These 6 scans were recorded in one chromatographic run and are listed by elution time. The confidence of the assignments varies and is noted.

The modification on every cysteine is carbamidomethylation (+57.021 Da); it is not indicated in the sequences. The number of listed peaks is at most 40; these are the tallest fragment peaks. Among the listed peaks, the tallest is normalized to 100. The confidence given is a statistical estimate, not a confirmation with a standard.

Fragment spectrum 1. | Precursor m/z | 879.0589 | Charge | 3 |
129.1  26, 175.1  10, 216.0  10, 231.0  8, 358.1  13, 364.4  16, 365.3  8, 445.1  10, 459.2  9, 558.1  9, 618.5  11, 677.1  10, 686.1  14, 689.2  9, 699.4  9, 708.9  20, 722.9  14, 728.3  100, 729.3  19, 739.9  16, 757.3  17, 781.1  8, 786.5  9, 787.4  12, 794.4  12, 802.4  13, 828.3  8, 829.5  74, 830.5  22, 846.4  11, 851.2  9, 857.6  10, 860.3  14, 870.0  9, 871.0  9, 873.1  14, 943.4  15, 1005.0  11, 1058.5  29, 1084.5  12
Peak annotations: y7+ at 728.3, y10+ at 1058.5, y1-H2O+ at 129.1, y7+ M+1 at 729.3, b13++ at 739.9, y9+ at 943.4, precursor-H2O+++ at 873.1, b7+ at 802.4, b4+ or b8++ at 445.1, b2+ at 216.0, y4+ at 459.2, b14-NH3++ at 781.1
Best candidate: SKTQENNSDEDDDVDSQPTAAQLK
Probability correct: 90%
Alternative assignments: none close
Molecular formula: C104H167N31O49 | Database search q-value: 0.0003 | Taxon: Drosophila melanogaster | Precursor neutral mass: 2634.155 Da | Order not shown by the fragments: S1-K2, T3-N7, S8-D13, S16-Q17, P18-A20, A21-K24

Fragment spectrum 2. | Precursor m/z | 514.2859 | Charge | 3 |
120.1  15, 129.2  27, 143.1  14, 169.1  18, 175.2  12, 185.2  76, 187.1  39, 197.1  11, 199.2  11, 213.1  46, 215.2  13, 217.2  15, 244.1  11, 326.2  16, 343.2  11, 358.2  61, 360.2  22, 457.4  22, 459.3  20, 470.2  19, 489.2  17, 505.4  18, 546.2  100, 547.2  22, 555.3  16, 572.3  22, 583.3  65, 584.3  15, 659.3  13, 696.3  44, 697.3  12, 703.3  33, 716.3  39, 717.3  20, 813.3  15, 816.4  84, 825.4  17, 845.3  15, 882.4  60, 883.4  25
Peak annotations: y5+ at 546.2, b5+ at 583.3, b8+ at 882.4, b6+ at 696.3, y7+ at 716.3, b8+ M+1 at 883.4, y11++ at 572.3, y3+ at 360.2, y5+ M+1 at 547.2, y7+ M+1 at 717.3, b4+ at 470.2, y4+ at 489.2, b7+ at 825.4, a5+ at 555.3, y8+ at 845.3, b5+ M+1 at 584.3, y6+ at 659.3, y1+ at 175.2, b6+ M+1 at 697.3, y3-NH3+ at 343.2
Best candidate: RIEALLEGLGEANR
Probability correct: 99%
Alternative assignments: none close
Molecular formula: C65H113N21O22 | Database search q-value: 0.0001 | Taxon: Drosophila melanogaster | Precursor neutral mass: 1539.836 Da | Order not shown by the fragments: R1-E3, A12-N13

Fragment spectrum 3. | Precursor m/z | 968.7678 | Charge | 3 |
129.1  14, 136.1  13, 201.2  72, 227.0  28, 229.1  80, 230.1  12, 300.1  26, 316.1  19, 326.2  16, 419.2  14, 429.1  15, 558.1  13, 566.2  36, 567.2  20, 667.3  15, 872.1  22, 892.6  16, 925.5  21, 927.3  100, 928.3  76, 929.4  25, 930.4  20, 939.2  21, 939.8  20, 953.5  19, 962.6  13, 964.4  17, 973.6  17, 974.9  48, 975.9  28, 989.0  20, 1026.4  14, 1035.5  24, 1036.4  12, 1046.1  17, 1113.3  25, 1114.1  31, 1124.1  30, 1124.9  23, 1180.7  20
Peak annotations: b2+ at 201.2, y20++ at 1124.1, b3+ at 316.1, y8+ at 973.6, b14++ at 667.3, Imm-Y at 136.1
Best candidate: EADGDVAGAATVM[Oxidation]EELQVETYGSM[Oxidation]DKR
Probability correct: 60%
Alternative assignments: none close
Precursor neutral mass: 2903.282 Da

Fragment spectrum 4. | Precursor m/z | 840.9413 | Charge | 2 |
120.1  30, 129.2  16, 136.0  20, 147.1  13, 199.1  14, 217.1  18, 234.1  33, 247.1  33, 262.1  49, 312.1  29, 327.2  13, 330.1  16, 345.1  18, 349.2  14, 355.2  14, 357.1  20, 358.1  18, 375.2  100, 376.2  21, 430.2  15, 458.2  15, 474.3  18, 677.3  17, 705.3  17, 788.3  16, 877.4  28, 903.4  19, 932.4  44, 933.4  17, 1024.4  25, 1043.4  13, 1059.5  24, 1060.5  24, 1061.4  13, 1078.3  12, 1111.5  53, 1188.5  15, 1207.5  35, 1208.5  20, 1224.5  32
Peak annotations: b3+ at 375.2, b2+ at 262.1, y9+ at 932.4, y11+ at 1207.5, a2+ at 234.1, Imm-F at 120.1, b8+ at 877.4, y10+ at 1060.5, b3+ M+1 at 376.2, y11+ M+1 at 1208.5, b3-H2O+ at 357.1, b4+ at 474.3, y6+ at 705.3, y9+ M+1 at 933.4, b7-H2O+ at 788.3, y3+ at 349.2, y10-NH3+ at 1043.4, y10+ M+1 at 1061.4, y1+ at 147.1
Best candidate: NFLVFQGAVENIAMK
Probability correct: 99%
Alternative assignments: none close
Molecular formula: C77H121N19O21S | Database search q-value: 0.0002 | Taxon: Drosophila melanogaster | Precursor neutral mass: 1679.868 Da | Order not shown by the fragments: N1-F2, G7-A8, E10-I12, A13-M14

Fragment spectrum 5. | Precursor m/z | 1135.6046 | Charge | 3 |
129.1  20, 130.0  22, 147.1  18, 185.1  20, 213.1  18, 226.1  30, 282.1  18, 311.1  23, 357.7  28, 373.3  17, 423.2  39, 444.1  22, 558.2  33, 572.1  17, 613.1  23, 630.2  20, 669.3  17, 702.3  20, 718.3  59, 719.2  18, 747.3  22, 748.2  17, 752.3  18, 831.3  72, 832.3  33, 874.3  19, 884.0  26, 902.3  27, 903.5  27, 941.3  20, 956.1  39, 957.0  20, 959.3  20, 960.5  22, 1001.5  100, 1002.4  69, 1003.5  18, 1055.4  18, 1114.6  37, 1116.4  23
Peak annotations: y9+ at 1001.5, y7+ at 831.3, y9+ M+1 at 1002.4, y6+ at 718.3, y18++ at 956.1, y10+ at 1114.6, y5+ at 558.2, y7+ M+1 at 832.3, b9+ at 902.3, y1-NH3+ at 130.0, y4+ at 444.1, b10+ at 959.3, a2+ at 185.1, b10-H2O+ at 941.3, y1-H2O+ at 129.1, b7+ at 702.3, a9+ at 874.3, y6+ M+1 at 719.2, b2+ at 213.1, y1+ at 147.1, b3-H2O+ at 282.1, y3+ at 373.3
Best candidate: LVSDTGEEAGPPIDLPAGITTQQLGLICNALLK
Probability correct: 90%
Alternative assignments: none close
Molecular formula: C149H250N38O50S | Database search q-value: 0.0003 | Taxon: Drosophila melanogaster | Precursor neutral mass: 3403.792 Da | Order not shown by the fragments: L1-V2, S3-E7, E8-A9, P11-L15, P16-Q23, G25-L26

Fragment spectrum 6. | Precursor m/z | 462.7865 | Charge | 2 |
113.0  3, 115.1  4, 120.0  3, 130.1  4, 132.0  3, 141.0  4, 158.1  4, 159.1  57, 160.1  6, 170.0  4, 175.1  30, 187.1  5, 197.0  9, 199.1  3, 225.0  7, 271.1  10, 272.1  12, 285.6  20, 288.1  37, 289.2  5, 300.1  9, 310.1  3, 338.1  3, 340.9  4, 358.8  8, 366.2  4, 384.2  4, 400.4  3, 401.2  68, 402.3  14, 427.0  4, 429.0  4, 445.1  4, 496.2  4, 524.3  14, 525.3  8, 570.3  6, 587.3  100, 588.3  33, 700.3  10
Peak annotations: y4+ at 587.3, y3+ at 401.2, Imm-W at 159.1, y2+ at 288.1, y4+ M+1 at 588.3, y1+ at 175.1, y3+ M+1 at 402.3, b4+ at 524.3, y2-NH3+ at 271.1, y5+ at 700.3, a2+ at 197.0, b2+ at 225.0, y4-NH3+ at 570.3, y1-NH3+ at 158.1, a4+ at 496.2, y3-NH3+ at 384.2, a3+ at 310.1, b3+ at 338.1
Best candidate: [Gln->pyro-Glu]-QLIWLLR
Probability correct: 99%
Alternative assignments: none close
Molecular formula: C46H73N11O9 | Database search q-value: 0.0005 | Taxon: Drosophila melanogaster | Precursor neutral mass: 923.558 Da | Order not shown by the fragments: Q1-L2

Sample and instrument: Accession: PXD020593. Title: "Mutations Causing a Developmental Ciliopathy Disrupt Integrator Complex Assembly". Species listed for the study: Drosophila melanogaster and Homo sapiens. Experimental condition: strain: S2. Digestion of the proteins employed trypsin. Acquisition was done on Orbitrap Fusion. Expect fragment mass errors of up to 0.5 m/z.